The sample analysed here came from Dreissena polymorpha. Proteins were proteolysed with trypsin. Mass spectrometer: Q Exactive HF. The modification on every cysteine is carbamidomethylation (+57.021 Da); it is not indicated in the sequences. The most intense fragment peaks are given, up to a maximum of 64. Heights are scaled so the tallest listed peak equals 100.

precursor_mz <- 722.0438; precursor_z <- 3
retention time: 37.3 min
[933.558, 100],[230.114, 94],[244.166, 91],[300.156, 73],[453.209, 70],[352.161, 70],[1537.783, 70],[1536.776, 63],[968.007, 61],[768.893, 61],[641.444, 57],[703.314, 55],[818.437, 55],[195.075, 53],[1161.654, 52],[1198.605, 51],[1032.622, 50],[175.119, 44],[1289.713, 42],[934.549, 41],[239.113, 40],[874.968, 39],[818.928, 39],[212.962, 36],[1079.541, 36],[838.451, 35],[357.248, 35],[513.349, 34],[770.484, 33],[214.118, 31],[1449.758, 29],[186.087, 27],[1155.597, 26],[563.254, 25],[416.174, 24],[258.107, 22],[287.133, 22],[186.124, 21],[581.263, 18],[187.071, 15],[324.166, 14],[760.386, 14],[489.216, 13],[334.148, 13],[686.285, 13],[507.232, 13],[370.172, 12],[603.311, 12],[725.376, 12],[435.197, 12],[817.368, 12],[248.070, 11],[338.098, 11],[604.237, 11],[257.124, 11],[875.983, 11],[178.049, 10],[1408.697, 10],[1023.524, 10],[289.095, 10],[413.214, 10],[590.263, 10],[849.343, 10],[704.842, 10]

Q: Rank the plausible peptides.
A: TQGEIVSCQEVYEKRPLK (firm, 99%)

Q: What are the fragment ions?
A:
- y7, 933.56
- b2, 230.11
- internal GEI, 300.16
- y12 13C, 1537.78
- y12, 1536.78
- y16 2+, 968.01
- y12 2+, 768.89
- y5, 641.44
- y13 2+, 818.44
- y9, 1161.65
- y8, 1032.62
- y10, 1289.71
- y14 2+, 874.97
- y3, 357.25
- y4, 513.35
- y6, 770.48
- y11, 1449.76
- internal QG, 186.09
- b4, 416.17
- internal QE, 258.11
- b3, 287.13
- internal GE, 187.07
- y12-NH3 2+, 760.39
- y11 2+, 725.38
- b14-H2O 2+, 817.37
- internal SC, 248.07
- y17-NH3 2+, 1023.52
- internal CQ, 289.10

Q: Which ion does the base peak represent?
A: The peak at m/z 933.558 is assigned to y7, which represents the last 7 residues (YEKRPLK), charge 1+.